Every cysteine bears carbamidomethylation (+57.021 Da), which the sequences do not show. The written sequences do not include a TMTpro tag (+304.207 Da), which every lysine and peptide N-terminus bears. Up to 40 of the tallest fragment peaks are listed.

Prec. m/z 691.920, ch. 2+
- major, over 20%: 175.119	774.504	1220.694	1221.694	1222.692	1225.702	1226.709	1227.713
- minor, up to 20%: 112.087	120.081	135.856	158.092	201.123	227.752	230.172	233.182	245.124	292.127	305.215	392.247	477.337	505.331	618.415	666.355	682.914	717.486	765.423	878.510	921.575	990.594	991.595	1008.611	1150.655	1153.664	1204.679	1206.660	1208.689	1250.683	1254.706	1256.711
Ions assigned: y1 +R 175.12, y6 666.36, y7 +V 765.42, y8 +L 878.51, y9 +L 991.60, b1 +S 392.25, b2 +L 505.33, b3 +L 618.42, b4 +V 717.49, b5 +G 774.50, b6 +F 921.58, b7 +S 1008.61, y1-NH3 158.09, y2-NH3 245.12, b7-H2O 990.59, a2 477.34, precursor-H2O++ 682.91, int. GFS 292.13, imm. R-NH3 112.09, imm. F 120.08, intact tag 305.22
Call: SLLVGFSLSR
Probability: 0.99
Other possibilities: none close
PTMs: only the fixed ones; Calculated mass: 1381.8254 Da; Share of listed intensity explained: 35%; Bonds covered: 8 of 9; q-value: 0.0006; Organism: Homo sapiens; Neutral mass: 1381.825 Da; Stretches of unproven order: L8-S9

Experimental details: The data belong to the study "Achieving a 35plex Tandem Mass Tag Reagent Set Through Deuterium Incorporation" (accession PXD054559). The sample derives from Homo sapiens. Sample details: material: cells. Cleaved with trypsin. How were the ions fragmented? By HCD.